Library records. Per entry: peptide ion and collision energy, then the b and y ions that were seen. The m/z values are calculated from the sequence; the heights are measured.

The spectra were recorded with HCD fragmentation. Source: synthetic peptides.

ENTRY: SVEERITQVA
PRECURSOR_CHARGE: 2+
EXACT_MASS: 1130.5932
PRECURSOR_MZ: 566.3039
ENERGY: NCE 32
m/z	rel_int %	annotation
187.108	31	b2
189.123	23	y2
316.150	3	b3
408.217	4	b7 2+
472.246	6	b8 2+
601.294	14	b5
714.378	13	b6
815.426	22	b7
816.457	17	y7
943.484	100	b8
945.500	68	y8
1042.553	3	b9

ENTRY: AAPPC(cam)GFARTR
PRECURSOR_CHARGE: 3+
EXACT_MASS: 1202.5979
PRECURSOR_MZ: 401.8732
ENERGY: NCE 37
m/z	rel_int %	annotation
143.081	13	b2
175.119	34	y1
240.134	4	b3
276.167	8	y2
354.201	12	y6 2+
434.216	41	y7 2+
482.743	100	y8 2+
503.305	3	y4
531.269	8	y9 2+
650.373	2	y5
707.395	7	y6
867.425	11	y7
964.478	3	y8

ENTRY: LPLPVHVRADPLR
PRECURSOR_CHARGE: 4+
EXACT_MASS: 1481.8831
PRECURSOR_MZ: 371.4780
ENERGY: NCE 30
m/z	rel_int %	annotation
175.119	19	y1
211.144	17	b2
321.854	4	y8 3+
385.256	94	y3
387.228	18	y10 3+
413.748	8	y7 2+
482.278	22	y8 2+
531.812	12	y9 2+
571.320	2	y5
580.338	100	y10 2+
636.880	10	y11 2+

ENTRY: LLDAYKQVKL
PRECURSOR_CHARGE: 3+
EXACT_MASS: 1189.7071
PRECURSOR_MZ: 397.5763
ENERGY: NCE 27
m/z	rel_int %	annotation
132.102	9	y1
227.175	11	b2
260.197	19	y2
308.213	1	y5 2+
342.202	3	b3
359.265	4	y3
389.745	11	y6 2+
413.239	1	b4
425.263	25	y7 2+
482.777	100	y8 2+
487.324	6	y4
530.313	5	b9 2+
539.319	95	y9 2+
615.419	14	y5
778.482	13	y6
849.519	10	y7
964.546	8	y8

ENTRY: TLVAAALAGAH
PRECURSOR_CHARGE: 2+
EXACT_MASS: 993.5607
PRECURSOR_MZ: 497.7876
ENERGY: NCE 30
m/z	rel_int %	annotation
156.077	11	y1
215.139	100	b2
227.114	3	y2
270.150	2	y6 2+
284.135	12	y3
314.207	10	b3
355.172	12	y4
385.245	15	b4
390.722	2	y9 2+
468.257	14	y5
539.294	9	y6
610.331	21	y7
681.368	33	y8
780.436	29	y9

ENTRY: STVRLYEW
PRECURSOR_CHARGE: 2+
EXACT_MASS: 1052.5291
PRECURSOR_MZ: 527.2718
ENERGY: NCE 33
m/z	rel_int %	annotation
189.087	9	b2
205.097	58	y1
334.140	3	y2
444.257	20	b4
557.341	19	b5
720.404	46	b6
766.388	11	y5
849.446	100	b7
865.457	27	y6
966.504	3	y7

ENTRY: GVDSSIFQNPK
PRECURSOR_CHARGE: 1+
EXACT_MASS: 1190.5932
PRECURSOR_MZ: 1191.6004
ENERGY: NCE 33
m/z	rel_int %	annotation
147.113	10	y1
157.097	4	b2
244.166	65	y2
272.124	14	b3
358.208	88	y3
359.156	17	b4
446.188	28	b5
486.267	53	y4
559.272	30	b6
633.336	100	y5
706.341	20	b7
746.420	17	y6
833.452	16	y7
834.399	18	b8
920.484	37	y8
948.442	20	b9
1035.510	13	y9